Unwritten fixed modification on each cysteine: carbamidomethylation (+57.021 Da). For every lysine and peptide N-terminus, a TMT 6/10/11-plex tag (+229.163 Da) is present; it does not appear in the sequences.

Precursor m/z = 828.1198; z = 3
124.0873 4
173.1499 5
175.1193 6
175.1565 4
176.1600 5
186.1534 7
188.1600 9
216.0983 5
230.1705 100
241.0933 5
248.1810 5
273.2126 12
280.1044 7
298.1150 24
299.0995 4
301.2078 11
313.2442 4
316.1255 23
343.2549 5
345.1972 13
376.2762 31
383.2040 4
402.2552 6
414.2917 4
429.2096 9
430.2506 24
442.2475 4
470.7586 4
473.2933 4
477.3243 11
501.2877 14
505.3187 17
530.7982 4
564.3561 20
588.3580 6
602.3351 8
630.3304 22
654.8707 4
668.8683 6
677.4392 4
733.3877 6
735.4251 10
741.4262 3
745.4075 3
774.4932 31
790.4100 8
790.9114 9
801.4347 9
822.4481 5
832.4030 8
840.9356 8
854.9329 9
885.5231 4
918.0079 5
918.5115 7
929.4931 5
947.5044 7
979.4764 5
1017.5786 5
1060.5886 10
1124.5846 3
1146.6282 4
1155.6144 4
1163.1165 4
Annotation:
mz,ion
376.2762,y1 +K
477.3243,y2 +T
564.3561,y3 +S
677.4392,y4 +L
774.4932,y5 +P
1017.5786,y7 +NE
1146.6282,y8 +E
301.2078,b1 +A
430.2506,b2 +E
501.2877,b3 +A
630.3304,b4 +E
832.4030,b5 +W(ox)
979.4764,b6 +F
668.8683,b7++ +K
733.3877,b8++ +E
790.4100,b9++ +N
854.9329,b10++ +E
885.5231,y6-H2O
918.0079,y11-H2O++
273.2126,a1
402.2552,a2
473.2933,a3
602.3351,a4
822.4481,prec-NH3+++
230.1705,tag ion
790.9114,b9++ iso1
918.5115,y11-H2O++ iso1
Putative peptide: AEAEW(ox)FKENEPLSTK (0.90)
PTMs: oxidation on W5
Calculated mass: 2481.3360 Da
Precursor mass error: +0.6 ppm
Protein: Titin (Ttn, A2ASS6)
Position in protein: 14818-14832
Protein's organism: Mus musculus
Measured neutral mass: 2481.338 Da
Stretches of unproven order: none

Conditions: Sample organism: Mus musculus. Enzymatic digestion was performed using trypsin. Acquisition: HCD on Q Exactive.